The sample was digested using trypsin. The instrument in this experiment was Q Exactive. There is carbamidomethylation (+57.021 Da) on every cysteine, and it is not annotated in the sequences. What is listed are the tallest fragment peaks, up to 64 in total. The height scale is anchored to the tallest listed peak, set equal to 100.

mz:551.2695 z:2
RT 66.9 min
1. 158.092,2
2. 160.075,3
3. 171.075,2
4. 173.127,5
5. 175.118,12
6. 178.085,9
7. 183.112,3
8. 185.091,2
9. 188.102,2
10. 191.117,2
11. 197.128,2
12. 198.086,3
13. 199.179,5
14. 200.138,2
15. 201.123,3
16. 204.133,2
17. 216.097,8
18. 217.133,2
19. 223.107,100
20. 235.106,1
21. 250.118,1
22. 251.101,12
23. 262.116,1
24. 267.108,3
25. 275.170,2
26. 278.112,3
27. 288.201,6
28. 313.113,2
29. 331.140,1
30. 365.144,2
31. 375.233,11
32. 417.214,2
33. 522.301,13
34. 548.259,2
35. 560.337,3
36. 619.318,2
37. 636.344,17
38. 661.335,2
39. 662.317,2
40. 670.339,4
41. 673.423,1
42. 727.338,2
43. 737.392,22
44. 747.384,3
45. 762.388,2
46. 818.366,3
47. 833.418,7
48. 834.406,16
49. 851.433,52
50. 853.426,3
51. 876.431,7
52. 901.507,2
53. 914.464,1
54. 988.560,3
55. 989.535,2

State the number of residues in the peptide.
Number of residues: 9.

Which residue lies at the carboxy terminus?
Arginine (R)

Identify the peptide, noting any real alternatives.
SYNTNFSIR (99%)

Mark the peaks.
y1-NH3 at 158.092; SI-CO internal at 173.127; y1 at 175.118; SI-H2O internal at 183.112; NT-CO internal at 188.102; NT-H2O internal at 198.086; SI internal at 201.123; NT internal at 216.097; a2 at 223.107; FS internal at 235.106; YN-CO internal at 250.118; b2 at 251.101; NF internal at 262.116; YN internal at 278.112; y2 at 288.201; b3 at 365.144; y3 at 375.233; y7-H2O^2+ at 417.214; y4 at 522.301; y5-NH3 at 619.318; y5 at 636.344; y6 at 737.392; y7-H2O at 833.418; y7-NH3 at 834.406; y7 at 851.433

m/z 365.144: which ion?
m/z 365.144 is labelled b3, which refers to the first 3 residues (SYN), charge 1+.